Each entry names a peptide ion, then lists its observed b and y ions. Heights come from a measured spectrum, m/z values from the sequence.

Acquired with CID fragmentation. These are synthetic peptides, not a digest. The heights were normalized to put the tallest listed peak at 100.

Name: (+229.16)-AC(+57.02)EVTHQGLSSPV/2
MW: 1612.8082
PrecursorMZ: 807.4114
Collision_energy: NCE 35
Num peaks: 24
302.171 3 y3
461.238 4 b2
464.231 5 b6^2
528.261 33 b7^2
556.771 56 b8^2
559.309 4 y6
590.281 12 b3
613.313 100 b9^2
656.829 31 b10^2
687.367 9 y7
689.349 11 b4
700.346 56 b11^2
748.872 20 b12^2
790.397 35 b5
824.426 5 y8
925.474 4 y9
927.456 25 b6
1024.542 3 y10
1055.514 17 b7
1112.536 3 b8
1225.620 5 b9
1312.652 1 b10
1313.615 1 y12
1399.684 3 b11

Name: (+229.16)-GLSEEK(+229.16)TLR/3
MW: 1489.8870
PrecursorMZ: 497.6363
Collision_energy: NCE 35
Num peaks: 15
175.119 32 y1
287.192 5 b1
288.203 5 y2
373.758 51 y4^2
389.251 6 y3
400.276 13 b2
438.279 73 y5^2
487.308 16 b3
546.317 11 y7^2
551.829 38 b6^2
602.859 100 y8^2
616.350 33 b4
658.895 92 b8^2
745.393 16 b5
746.509 6 y4

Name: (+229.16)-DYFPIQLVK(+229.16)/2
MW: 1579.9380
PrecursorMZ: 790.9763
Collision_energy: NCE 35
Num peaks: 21
345.197 24 b1
358.747 1 y4^2
376.276 69 y1
415.289 1 y5^2
463.815 3 y6^2
475.344 40 y2
508.260 39 b2
537.350 3 y7^2
588.428 22 y3
618.881 3 y8^2
655.329 88 b3
716.487 17 y4
752.382 7 b4
829.571 4 y5
865.466 15 b5
926.624 100 y6
993.524 15 b6
1073.692 23 y7
1106.608 30 b7
1205.677 27 b8
1236.755 18 y8

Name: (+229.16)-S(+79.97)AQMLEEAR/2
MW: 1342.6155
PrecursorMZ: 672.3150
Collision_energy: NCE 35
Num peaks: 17
246.156 100 y2
375.199 52 y3
397.169 40 b1
438.716 6 y7^2
468.206 5 b2
474.234 4 y8^2
504.241 31 y4
596.264 32 b3
617.325 33 y5
727.305 26 b4
748.366 32 y6
840.389 32 b5
876.424 27 y7
947.461 59 y8
969.431 34 b6
1098.474 71 b7
1169.511 18 b8

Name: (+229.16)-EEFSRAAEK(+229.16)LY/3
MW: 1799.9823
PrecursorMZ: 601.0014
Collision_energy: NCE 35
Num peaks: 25
182.081 4 y1
295.165 7 y2
359.213 29 b1
391.237 2 y4^2
426.755 7 y5^2
439.732 53 b5^2
462.274 4 y6^2
475.251 9 b6^2
488.255 64 b2
510.769 42 b7^2
540.324 100 y7^2
575.291 38 b8^2
583.840 27 y8^2
635.324 36 b3
652.423 58 y3
657.374 60 y9^2
721.896 42 y10^2
722.356 44 b4
753.919 4 b9^2
781.466 33 y4
810.461 2 b10^2
852.503 31 y5
923.540 44 y6
1020.531 4 b7
1149.574 4 b8

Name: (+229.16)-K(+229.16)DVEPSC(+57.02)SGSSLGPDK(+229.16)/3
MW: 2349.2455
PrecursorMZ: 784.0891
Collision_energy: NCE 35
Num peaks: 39
294.681 3 y3^2
323.192 2 y4^2
351.731 31 b2^2
376.276 44 y1
379.734 1 y5^2
401.265 5 b3^2
465.787 27 b4^2
466.766 16 y7^2
491.303 6 y2
514.313 5 b5^2
557.829 4 b6^2
587.428 6 b1
588.355 48 y3
618.808 1 y10^2
637.844 9 b7^2
645.377 100 y4
681.360 15 b8^2
702.455 17 b2
709.871 18 b9^2
710.851 22 y12^2
753.387 31 b10^2
758.461 23 y5
796.903 43 b11^2
801.523 6 b3
845.493 33 y6
853.445 60 b12^2
882.420 74 y15^2
930.566 40 b4
932.525 12 y7
987.996 36 b15^2
989.547 24 y8
1076.578 8 y9
1114.651 3 b6
1236.609 2 y10
1274.682 1 b7
1323.641 1 y11
1418.735 1 b9
1420.694 9 y12
1648.805 3 y14

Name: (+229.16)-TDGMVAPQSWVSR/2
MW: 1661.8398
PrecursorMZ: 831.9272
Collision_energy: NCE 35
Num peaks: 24
331.218 7 b1
361.219 2 y3
446.245 66 b2
465.743 1 y8^2
503.266 13 b3
515.277 2 y9^2
547.299 3 y4
580.798 1 y10^2
609.308 1 y11^2
634.307 43 b4
733.375 50 b5
762.389 3 y6
804.412 85 b6
859.442 55 y7
901.465 3 b7
930.479 47 y8
1029.548 37 y9
1116.556 7 b9
1160.588 10 y10
1217.609 100 y11
1302.635 4 b10
1332.636 14 y12
1401.703 6 b11
1488.735 6 b12

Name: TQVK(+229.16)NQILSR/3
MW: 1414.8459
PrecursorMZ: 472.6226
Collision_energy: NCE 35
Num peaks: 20
175.119 4 y1
230.114 34 b2
262.151 7 y2
308.692 1 y5^2
329.182 8 b3
343.724 17 b4^2
365.714 8 y6^2
375.235 35 y3
400.745 11 b5^2
464.774 20 b6^2
488.319 48 y4
521.316 18 b7^2
544.343 58 y7^2
577.858 13 b8^2
593.877 100 y8^2
616.378 10 y5
621.374 6 b9^2
657.906 1 y9^2
686.440 2 b4
730.421 16 y6

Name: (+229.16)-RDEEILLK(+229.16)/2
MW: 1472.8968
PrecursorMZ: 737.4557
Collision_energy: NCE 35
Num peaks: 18
376.276 77 y1
380.195 1 b4^2
386.271 46 b1
487.310 1 y6^2
489.360 58 y2
493.279 14 b6^2
501.298 89 b2
549.821 8 b7^2
602.444 43 y3
630.341 53 b3
715.528 100 y4
759.383 64 b4
844.570 64 y5
872.468 24 b5
973.613 84 y6
985.552 49 b6
1088.640 87 y7
1098.636 79 b7